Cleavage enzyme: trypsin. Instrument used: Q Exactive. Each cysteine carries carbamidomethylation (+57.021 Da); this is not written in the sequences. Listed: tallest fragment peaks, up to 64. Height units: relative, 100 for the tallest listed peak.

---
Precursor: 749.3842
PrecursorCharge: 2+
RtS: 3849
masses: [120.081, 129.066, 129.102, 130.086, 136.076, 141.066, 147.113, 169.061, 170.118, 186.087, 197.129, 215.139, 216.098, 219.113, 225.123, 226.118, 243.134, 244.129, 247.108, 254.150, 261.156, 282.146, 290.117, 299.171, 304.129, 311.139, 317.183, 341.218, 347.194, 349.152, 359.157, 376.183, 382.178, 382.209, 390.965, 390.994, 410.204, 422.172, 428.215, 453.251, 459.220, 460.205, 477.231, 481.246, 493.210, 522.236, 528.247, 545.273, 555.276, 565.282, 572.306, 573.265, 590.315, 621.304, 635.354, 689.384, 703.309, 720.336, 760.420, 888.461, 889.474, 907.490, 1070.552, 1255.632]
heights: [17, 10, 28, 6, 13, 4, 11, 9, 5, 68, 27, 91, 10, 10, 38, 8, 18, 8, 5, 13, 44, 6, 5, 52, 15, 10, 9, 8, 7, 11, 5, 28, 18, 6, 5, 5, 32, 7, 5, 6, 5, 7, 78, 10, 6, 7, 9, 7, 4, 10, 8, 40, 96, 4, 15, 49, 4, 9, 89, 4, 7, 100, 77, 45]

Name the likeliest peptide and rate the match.
#1 ELGQYFAVLTDNK | secure, 99%

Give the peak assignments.
120.081,Imm-F
129.102,y1-H2O
130.086,y1-NH3
136.076,Imm-Y
147.113,y1
186.087,int. GQ
215.139,a2
219.113,int. FA
225.123,b2-H2O
243.134,b2
244.129,y2-NH3
261.156,y2
282.146,b3-H2O
299.171,int. LGQ
311.139,int. YF
349.152,int. GQY
359.157,y3-NH3
376.183,y3
382.178,int. YFA
410.204,b4-H2O
428.215,b4
459.220,y4-H2O
460.205,y4-NH3
477.231,y4
481.246,int. YFAV
572.306,y5-H2O
573.265,b5-H2O
590.315,y5
689.384,y6
720.336,b6-H2O
760.420,y7
889.474,y8-H2O
907.490,y8
1070.552,y9
1255.632,y11

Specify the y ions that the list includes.
y1, y2, y3, y4, y5, y6, y7, y8, y9 and y11.

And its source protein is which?
GMP synthase [glutamine-hydrolyzing] (guaA, A0AAE6M8Q4, Treponema phagedenis), residues 429 to 441; the same sequence is also encoded elsewhere (other genes: 1).

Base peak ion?
m/z 907.490: y8, the last 8 residues (FAVLTDNK), charge 1+.

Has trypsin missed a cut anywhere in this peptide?
None present.